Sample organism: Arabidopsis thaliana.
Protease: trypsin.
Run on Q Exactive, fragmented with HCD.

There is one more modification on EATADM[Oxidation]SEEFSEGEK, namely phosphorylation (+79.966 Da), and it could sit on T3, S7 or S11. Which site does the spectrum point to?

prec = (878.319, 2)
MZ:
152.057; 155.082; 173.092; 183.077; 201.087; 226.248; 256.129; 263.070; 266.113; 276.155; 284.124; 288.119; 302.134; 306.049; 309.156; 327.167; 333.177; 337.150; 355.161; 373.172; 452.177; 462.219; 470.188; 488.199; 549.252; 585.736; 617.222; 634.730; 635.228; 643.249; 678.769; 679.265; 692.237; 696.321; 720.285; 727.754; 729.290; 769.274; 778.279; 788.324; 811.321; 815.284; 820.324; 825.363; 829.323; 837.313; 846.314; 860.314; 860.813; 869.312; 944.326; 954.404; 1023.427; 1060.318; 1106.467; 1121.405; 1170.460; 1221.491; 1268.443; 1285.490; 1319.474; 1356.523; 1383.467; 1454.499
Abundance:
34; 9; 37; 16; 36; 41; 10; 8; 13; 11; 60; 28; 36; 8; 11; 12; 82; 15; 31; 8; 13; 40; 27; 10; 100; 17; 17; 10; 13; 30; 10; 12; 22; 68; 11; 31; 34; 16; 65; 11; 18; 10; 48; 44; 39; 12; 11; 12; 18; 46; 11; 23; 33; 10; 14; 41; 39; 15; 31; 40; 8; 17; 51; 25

The fragment evidence, b3 at 302.134, y9 at 1121.405 and y11 at 1383.467, agrees with S7 but not with T3. When tested against y5 at 549.252, y6 at 696.321 and y7 at 825.363, the placement at S7 holds and the placement at S11 does not. The site of modification is S7; the peptide is EATADM[Oxidation]S[Phospho]EEFSEGEK.

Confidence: 0.99
Annotation:
y2	276.155
y3	333.177
y4	462.219
y5	549.252
y6	696.321
y7	825.363
y8	954.404
y9	1121.405
y10	1268.443
y11	1383.467
y11²⁺	692.237
y12	1454.499
y12²⁺	727.754
y13²⁺	778.279
b2	201.087
b3	302.134
b4	373.172
b5	488.199
b6	635.228
b9	1060.318
y9-H3PO4	1023.427
y10-H3PO4	1170.460
y10-H3PO4²⁺	585.736
y11-H3PO4	1285.490
y11-CH4SO	1319.474
y11-H3PO4²⁺	643.249
y12-H3PO4	1356.523
y12-H3PO4²⁺	678.769
y13-H3PO4²⁺	729.290
y13-H2O²⁺	769.274
b2-H2O	183.077
b3-H2O	284.124
b4-H2O	355.161
b5-H2O	470.188
b6-H2O	617.222
a2	173.092
p-H3PO4²⁺	829.323
p-CH4SO²⁺	846.314
p-H2O²⁺	869.312
internal DM[Oxidation]	263.070
internal TAD	288.119